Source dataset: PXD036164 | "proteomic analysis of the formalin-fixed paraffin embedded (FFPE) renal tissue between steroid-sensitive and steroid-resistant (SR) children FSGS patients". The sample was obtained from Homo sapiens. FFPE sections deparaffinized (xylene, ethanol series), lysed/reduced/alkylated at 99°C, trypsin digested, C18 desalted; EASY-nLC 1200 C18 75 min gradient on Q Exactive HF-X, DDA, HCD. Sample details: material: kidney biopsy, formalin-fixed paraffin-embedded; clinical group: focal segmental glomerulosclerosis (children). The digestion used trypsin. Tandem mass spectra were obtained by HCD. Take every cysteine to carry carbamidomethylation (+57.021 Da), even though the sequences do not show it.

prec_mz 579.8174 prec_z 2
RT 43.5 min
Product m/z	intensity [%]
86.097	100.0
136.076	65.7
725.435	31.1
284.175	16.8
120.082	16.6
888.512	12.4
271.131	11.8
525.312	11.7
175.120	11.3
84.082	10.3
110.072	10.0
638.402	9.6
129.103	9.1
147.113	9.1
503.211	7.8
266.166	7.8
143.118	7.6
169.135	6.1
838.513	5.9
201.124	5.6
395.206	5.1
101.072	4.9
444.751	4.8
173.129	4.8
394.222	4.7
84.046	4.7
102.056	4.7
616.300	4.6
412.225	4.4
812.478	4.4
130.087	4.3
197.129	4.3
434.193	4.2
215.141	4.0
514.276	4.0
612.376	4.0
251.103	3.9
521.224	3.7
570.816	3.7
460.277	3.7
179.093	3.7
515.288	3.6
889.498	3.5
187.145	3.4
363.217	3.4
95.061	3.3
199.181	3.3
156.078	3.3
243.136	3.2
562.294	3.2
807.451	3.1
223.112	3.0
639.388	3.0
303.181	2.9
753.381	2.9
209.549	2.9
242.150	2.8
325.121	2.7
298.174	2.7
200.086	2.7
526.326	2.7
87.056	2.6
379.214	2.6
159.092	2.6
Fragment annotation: immonium E-H2O = 84.046, immonium K-NH3 = 84.082, immonium L/I = 86.097, immonium Q = 101.072, immonium E = 102.056, immonium H = 110.072, y_1-H2O = 129.103, y_1-NH3 = 130.087, immonium Y = 136.076, y_1 = 147.113, int(SI-CO) = 173.129, int(SI) = 201.124, int(LQ) = 242.150, a_2 = 243.136, int(YS) = 251.103, b_2 = 271.131, y_2 = 284.175, y_6²⁺ = 363.217, y_3-H2O = 394.222, y_3-NH3 = 395.206, y_3 = 412.225, b_3 = 434.193, y_7²⁺ = 444.751, b_4-H2O = 503.211, b_4 = 521.224, y_4 = 525.312, precursor-H2O²⁺ = 570.816, b_5-H2O = 616.300, y_5 = 638.402, y_6 = 725.435
What it could be:
1. (+27.99)-ELYSILQHK 80%